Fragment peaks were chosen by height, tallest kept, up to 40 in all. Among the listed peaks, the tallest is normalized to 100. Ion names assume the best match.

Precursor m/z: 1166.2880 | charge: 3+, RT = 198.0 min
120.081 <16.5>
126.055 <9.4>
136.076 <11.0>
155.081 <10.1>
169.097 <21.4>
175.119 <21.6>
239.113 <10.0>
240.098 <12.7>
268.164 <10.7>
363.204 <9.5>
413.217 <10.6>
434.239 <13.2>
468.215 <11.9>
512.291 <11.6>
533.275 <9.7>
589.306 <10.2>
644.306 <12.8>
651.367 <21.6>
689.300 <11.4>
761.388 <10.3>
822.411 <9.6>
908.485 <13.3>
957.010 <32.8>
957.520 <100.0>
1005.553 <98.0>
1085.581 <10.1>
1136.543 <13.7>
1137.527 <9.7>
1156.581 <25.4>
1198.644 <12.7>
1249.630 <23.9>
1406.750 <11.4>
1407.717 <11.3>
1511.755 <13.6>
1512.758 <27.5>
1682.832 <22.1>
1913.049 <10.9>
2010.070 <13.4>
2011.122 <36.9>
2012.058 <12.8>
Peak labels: {"y_1": 175.119, "y_5": 589.306, "y_7": 761.388, "y_9": 957.520, "y_10": 1085.581, "y_11": 1198.644, "y_13": 1406.750, "y_18++": 908.485, "y_19": 1913.049, "y_19++": 957.010, "y_20": 2010.070, "y_20++": 1005.553, "int(GP)": 155.081, "int(PA)": 169.097, "int(PAV)": 268.164, "int(PPPA)": 363.204, "int(PFPA)": 413.217, "int(PPPAA)": 434.239, "Imm-F": 120.081, "Imm-Y": 136.076}
Ranking: {"GAFGPPSSFQPFPAVPPPAAGIAHLQPVATPYPGR": 0.90}
Calculated mass: 3495.8092 Da
Intensity explained: 58%
Bond coverage: 10 of 34
Species: Homo sapiens
Stretches of unproven order: G1-V15, P18-I22, A23-H24, P27-V28, A29-T30, P31-G34

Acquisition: The sample was sourced from Homo sapiens. The data were collected using HCD fragmentation.